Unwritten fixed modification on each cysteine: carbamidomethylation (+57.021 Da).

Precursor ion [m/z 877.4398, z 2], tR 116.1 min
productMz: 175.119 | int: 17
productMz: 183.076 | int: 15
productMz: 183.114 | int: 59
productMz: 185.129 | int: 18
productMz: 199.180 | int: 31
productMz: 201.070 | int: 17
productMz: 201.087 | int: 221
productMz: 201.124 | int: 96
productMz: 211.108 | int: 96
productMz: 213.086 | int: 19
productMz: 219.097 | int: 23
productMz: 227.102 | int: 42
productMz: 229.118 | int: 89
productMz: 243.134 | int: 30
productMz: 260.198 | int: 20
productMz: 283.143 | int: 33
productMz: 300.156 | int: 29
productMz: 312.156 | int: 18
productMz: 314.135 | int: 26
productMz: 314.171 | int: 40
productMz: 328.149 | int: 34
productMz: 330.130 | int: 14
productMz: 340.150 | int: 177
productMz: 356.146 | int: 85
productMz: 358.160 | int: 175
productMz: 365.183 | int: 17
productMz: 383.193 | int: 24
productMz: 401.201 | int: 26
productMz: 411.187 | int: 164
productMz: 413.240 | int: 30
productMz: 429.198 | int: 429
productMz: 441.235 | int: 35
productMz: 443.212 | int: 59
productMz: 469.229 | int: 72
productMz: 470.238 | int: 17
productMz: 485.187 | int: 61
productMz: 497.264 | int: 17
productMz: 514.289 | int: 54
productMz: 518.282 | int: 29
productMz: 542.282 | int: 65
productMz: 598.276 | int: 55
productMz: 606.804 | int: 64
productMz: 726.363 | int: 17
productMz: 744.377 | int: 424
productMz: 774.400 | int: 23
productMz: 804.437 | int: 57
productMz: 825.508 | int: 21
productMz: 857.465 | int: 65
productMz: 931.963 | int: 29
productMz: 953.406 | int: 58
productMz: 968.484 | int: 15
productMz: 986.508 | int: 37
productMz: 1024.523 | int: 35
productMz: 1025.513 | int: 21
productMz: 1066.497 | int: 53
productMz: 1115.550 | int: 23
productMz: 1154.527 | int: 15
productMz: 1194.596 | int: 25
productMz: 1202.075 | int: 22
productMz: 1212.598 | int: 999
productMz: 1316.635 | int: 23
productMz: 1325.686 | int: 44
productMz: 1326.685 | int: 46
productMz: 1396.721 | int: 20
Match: EVEAIPEEIPEEEIK
Chance of being right: 99%
PTMs: none; Matched intensity: 82%; Bonds covered: 10 of 14; Source protein: Ribonuclease R (rnr, O67834); Residues: 224-238; Species: Aquifex aeolicus
Matched peaks:
- 260.20: y2 +IK
- 518.28: y4 +EE
- 744.38: y6 +PE
- 857.47: y7 +I
- 986.51: y8 +E
- 1115.55: y9 +E
- 1212.60: y10 +P
- 606.80: y10++
- 1325.69: y11 +I
- 1396.72: y12 +A
- 229.12: b2 +EV
- 358.16: b3 +E
- 429.20: b4 +A
- 542.28: b5 +I
- 726.36: y6-H2O
- 1194.60: y10-H2O
- 211.11: b2-H2O
- 340.15: b3-H2O
- 411.19: b4-H2O
- 201.12: a2
- 401.20: a4
- 514.29: a5
- 183.08: int EA-H2O
- 185.13: int AI
- 201.09: int EA
- 227.10: int PE
- 243.13: int EI
- 300.16: int VEA
- 314.17: int EAI
- 356.15: int PEE
- 413.24: int VEAI
- 469.23: int IPEE
- 485.19: int PEEE
- 598.28: int PEEEI
- 1326.69: y11 isotope

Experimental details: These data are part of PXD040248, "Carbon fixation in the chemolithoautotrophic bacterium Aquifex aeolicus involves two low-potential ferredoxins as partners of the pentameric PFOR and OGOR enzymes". Taxonomy: Aquifex aeolicus. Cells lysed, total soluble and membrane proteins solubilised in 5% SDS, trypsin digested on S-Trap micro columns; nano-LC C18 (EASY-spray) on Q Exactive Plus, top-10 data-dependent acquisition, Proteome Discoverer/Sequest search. The protease here was trypsin. How were the ions fragmented? By HCD.